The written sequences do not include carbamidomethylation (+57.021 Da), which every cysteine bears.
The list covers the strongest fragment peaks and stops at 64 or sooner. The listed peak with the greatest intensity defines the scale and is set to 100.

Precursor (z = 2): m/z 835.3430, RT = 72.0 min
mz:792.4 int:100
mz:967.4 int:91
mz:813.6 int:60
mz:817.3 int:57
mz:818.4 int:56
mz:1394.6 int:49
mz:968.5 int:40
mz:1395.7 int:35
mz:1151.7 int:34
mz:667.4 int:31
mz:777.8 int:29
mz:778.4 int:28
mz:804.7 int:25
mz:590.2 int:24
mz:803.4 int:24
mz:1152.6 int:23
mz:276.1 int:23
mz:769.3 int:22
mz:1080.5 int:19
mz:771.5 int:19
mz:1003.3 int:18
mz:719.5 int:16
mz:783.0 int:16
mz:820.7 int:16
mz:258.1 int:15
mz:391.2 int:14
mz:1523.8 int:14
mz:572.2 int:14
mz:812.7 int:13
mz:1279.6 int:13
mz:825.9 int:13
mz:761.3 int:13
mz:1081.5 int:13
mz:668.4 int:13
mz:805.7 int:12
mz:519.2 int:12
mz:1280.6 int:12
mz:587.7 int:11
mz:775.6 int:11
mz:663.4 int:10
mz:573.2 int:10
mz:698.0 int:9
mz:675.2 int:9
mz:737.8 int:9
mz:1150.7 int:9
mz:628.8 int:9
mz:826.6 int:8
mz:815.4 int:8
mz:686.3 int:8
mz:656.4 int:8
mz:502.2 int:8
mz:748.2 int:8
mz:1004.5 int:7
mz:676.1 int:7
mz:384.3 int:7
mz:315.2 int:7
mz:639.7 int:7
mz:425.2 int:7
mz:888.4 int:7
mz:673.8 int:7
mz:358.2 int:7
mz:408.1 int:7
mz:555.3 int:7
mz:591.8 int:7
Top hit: DCNEAIHYFEDEK
Confidence: almost certain
Not ruled out: none close
Calculated mass: 1668.6726 Da; Matched intensity: 44%; Bond coverage: 8 of 12; From protein: Uncharacterized protein YkzW (ykzW, C0H410); Species: Bacillus subtilis; Specificity: one end was not made by the enzyme
Peaks accounted for: 391.2 = y(3) | 667.4 = y(5) | 967.4 = y(7) | 1080.5 = y(8) | 1151.7 = y(9) | 1280.6 = y(10) | 1394.6 = y(11) | 777.8 = y(12)^2 | 519.2 = b(4) | 590.2 = b(5) | 1003.3 = b(8) | 1279.6 = b(10) | 258.1 = b(2)-H2O | 572.2 = b(5)-H2O | 686.3 = b(6)-NH3 | 276.1 = b(2) or y(2) | 698.0 = y(11)^2 or b(11)^2 | 826.6 = parent-H2O^2 | 668.4 = y(5) iso1 | 968.5 = y(7) iso1 | 1081.5 = y(8) iso1 | 1152.6 = y(9) iso1 | 1395.7 = y(11) iso1

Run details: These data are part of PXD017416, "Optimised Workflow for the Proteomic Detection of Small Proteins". Source species: Bacillus subtilis subsp. subtilis str. 168. Experimental condition: strain: 168 trp+; material: cells; extract: Lys-C digest; method: LTQ Orbitrap Elite, CID. Fragmentation was carried out by CID. The fragment scans are low resolution (about ±0.5 m/z).